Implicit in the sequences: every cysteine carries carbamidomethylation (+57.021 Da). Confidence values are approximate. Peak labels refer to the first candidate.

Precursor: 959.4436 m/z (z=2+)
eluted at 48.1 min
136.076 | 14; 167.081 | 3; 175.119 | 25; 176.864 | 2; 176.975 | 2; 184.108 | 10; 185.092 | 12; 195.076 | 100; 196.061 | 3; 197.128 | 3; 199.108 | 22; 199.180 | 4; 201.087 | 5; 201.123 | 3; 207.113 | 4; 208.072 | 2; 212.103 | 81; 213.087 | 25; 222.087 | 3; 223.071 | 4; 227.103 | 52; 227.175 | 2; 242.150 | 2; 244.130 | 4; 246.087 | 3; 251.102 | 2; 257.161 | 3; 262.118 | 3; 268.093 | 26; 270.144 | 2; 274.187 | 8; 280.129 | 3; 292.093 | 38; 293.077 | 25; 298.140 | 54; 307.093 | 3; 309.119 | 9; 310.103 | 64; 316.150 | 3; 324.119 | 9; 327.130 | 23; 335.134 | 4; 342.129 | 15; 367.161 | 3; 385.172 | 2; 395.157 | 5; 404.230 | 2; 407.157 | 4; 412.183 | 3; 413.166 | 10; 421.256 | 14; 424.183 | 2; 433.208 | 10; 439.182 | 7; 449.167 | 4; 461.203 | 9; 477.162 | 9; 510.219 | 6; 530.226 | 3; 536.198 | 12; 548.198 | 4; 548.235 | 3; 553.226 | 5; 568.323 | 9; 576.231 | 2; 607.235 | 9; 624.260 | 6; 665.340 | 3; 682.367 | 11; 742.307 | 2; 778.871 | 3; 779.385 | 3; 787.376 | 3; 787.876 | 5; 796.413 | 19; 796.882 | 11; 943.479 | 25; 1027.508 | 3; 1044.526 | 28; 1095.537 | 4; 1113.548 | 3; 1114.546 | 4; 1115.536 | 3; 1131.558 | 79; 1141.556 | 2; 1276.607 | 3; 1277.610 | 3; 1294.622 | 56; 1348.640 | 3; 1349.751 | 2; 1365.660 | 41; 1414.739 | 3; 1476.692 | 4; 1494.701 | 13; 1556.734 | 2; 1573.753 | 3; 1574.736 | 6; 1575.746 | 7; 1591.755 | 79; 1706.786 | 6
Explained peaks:
immonium Y 136.076
y1 175.119
a2 184.108
int(PD-CO) 185.092
b2-NH3 195.076
int(PE-CO) 199.108
int(EA) 201.087
b2 212.103
int(PD) 213.087
int(PE) 227.103
int(YS) 251.102
y2-NH3 257.161
int(FN) 262.118
y2 274.187
int(PEA-H2O) 280.129
int(PEA) 298.140
b3-H2O 309.119
b3-NH3 310.103
int(DPE-H2O) 324.119
b3 327.130
int(DPE) 342.129
y3-NH3 404.230
b4-NH3 407.157
int(DPEA) 413.166
y3 421.256
b4 424.183
int(PDPE) 439.182
int(PEAY) 461.203
int(PDPEA) 510.219
b5-NH3 536.198
int(PEAYS) 548.235
b5 553.226
y4 568.323
b6-NH3 607.235
b6 624.260
y5-NH3 665.340
y5 682.367
y6-NH3 779.385
y13-H2O++ 787.376
y13-H2O++ iso1 787.876
y6 796.413
y7 943.479
y8-NH3 1027.508
y8 1044.526
y9-H2O 1113.548
y9 1131.558
y10-H2O 1276.607
y10-H2O iso1 1277.610
y10 1294.622
y11-NH3 1348.640
y11 1365.660
y12-H2O 1476.692
y12 1494.701
y13-H2O 1573.753
y13-NH3 1574.736
y13-NH3 iso1 1575.746
y13 1591.755
y14 1706.786
Likeliest peptide: NPDPEAYSTFNNFFVR
Certainty: 99%
Runners-up: nothing close
Mods: none; Theoretical neutral mass: 1916.8693 Da; Precursor mass error: +1.7 ppm; Bond coverage: 14 of 15; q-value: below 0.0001; Protein: Phosphatidylserine decarboxylase proenzyme (psd, B6EMR5); Protein's organism: Aliivibrio salmonicida; Residues the ladder does not order: N1-P2

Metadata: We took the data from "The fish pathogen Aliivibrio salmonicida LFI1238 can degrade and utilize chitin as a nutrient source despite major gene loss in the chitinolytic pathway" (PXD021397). The material is from Aliivibrio salmonicida LFI1238. Sample details: strain: LFI1238; medium: minimal medium with 1% beta-chitin as sole carbon source; time: mid-exponential phase. The digestion used trypsin. Tandem mass spectra were obtained on Q Exactive by means of HCD fragmentation.